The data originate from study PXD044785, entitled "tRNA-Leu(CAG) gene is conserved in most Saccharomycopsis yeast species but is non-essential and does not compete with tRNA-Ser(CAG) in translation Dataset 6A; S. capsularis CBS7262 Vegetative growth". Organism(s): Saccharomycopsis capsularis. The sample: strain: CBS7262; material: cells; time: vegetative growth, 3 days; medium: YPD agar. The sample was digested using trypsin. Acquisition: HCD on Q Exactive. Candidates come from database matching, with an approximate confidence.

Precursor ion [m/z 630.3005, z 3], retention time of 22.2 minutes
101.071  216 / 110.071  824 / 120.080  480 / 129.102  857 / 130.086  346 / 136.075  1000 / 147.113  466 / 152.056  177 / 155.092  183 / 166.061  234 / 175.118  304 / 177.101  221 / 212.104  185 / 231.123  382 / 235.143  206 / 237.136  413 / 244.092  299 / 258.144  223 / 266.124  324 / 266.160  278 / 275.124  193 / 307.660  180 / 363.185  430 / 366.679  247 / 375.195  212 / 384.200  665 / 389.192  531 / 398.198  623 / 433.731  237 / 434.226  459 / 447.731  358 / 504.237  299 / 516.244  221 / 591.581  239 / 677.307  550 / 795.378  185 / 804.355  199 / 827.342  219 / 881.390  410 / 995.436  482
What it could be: unknown